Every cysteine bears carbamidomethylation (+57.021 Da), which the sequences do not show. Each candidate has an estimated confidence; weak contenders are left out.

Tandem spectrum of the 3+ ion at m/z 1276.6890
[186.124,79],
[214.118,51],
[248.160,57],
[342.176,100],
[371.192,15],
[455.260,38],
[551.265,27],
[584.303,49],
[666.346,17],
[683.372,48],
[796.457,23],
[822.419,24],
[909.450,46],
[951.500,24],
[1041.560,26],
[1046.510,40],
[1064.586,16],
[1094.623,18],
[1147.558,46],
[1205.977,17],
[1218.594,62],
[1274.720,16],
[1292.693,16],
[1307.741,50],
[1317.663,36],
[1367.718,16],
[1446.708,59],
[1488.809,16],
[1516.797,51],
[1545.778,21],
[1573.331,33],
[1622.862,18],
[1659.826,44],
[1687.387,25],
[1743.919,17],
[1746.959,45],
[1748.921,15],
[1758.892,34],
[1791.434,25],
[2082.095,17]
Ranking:
* NVQIEVLGQIGRPINDPLIVNVEVATHSGTITSDTK	99%
Mods: none
Formula: C166H279N47O56
Mass error: +0.6 ppm
Cleavages seen: 21 of 35
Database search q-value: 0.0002
Precursor neutral mass: 3827.045 Da
Assigned peaks: a2 (186.124), b2 (214.118), y2 (248.160), b3 (342.176), internal-QIE (371.192), b4 (455.260), y5 (551.265), b5 (584.303), b6-NH3 (666.346), b6 (683.372), b7 (796.457), y8 (822.419), y9 (909.450), y20++ (1041.560), y10 (1046.510), b10 (1094.623), y11 (1147.558), y12 (1218.594), b12 (1307.741), y13 (1317.663), y26++ (1367.718), y14 (1446.708), y29++ (1516.797), y15 (1545.778), y30++ (1573.331), y31++ (1622.862), y16 (1659.826), y32++ (1687.387), y33++ (1743.919), b16 (1746.959), y17 (1758.892), y20 (2082.095)

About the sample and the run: Sample conditions: organism: Metallosphaera javensis and Candidatus Micrarchaeota ARM-1; material: whole cells; treatment: co-culture with symbiont ARM-1. The protease here was trypsin. The mass spectrometer used was Orbitrap Exploris 480, with HCD as the fragmentation method.